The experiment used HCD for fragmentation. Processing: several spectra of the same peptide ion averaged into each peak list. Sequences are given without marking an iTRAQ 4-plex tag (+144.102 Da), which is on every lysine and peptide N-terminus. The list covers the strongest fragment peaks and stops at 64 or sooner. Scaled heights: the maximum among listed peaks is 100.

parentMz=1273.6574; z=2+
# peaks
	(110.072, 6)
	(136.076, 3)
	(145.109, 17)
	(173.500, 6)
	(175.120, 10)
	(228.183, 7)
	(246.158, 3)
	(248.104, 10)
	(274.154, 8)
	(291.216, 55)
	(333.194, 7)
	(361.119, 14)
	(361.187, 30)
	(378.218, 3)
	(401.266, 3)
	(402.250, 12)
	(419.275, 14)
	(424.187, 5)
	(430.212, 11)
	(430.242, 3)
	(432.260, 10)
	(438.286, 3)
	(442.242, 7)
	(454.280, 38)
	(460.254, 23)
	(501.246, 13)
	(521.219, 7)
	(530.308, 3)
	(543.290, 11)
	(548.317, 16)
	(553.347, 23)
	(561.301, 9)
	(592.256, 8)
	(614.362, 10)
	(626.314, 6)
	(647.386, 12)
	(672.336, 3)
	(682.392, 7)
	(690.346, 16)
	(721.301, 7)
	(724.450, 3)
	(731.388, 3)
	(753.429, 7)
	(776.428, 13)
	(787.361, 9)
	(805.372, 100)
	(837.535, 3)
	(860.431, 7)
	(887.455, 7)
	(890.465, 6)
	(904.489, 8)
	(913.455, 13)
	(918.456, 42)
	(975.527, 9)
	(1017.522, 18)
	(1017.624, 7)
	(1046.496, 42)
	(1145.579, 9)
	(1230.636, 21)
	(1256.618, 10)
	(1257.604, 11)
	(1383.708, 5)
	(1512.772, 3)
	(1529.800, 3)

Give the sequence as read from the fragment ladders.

Taking the precursor at m/z 1273.6574 with its charge of 2+, we get a neutral mass of 2545.300 Da.

y series from the C-terminal end, starting value H2O + H+ (19.018):
y1 291.216: +272.198 = K(+144.10)
y2 419.275: +128.059 = Q
y3 548.317: +129.042 = E
y4 647.386: +99.069 = V
y5 776.428: +129.042 = E
y6 904.489: +128.061 = Q
y7 975.527: +71.038 = A
y? 1529.800: +554.273 = an unread stretch
Remaining mass between the last y ion and MH+: 1016.51 = an unread stretch

Beginning at a proton (1.007), read the b ions from the N-terminus:
b1 274.154: +273.147 = E with the terminal +144.10
b2 361.187: +87.033 = S
b3 460.254: +99.067 = V
b4 561.301: +101.047 = T
b5 690.346: +129.045 = E
b6 805.372: +115.026 = D
b7 918.456: +113.084 = L/I
b8 1017.522: +99.066 = V
b9 1145.579: +128.057 = Q

Across the two ladders, b 1145.579 to the complement of y 975.527: 426.21 = an unread stretch

Reading, N- to C-terminus: ESVTEDLVQ{426.21}AQEVEQK (unresolved stretches are given as masses). L = Leu or Ile.

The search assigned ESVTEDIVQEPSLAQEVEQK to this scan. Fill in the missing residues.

426.21 = EPSL (calculated 426.211)
The peptide's calculated mass is 2545.300 Da.

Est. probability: 99%
Fragment annotation:
whole tag: 145.11
a1: 246.16
b1: 274.15
y1: 291.22
a2: 333.19
b2: 361.19
y2-H2O: 401.27
y2-NH3: 402.25
y2: 419.28
a3: 432.26
b3-H2O: 442.24
b3: 460.25
y3-H2O: 530.31
b4-H2O: 543.29
y3: 548.32
b4: 561.30
int. PSLAQE: 626.31
y4: 647.39
b5-H2O: 672.34
b5: 690.35
y5: 776.43
b6-H2O: 787.36
b6: 805.37
y6-NH3: 887.46
a7: 890.47
y6: 904.49
b7: 918.46
y7: 975.53
b8: 1017.52
b9: 1145.58
b10-H2O: 1256.62
b10-NH3: 1257.60
y12-NH3: 1512.77
y12: 1529.80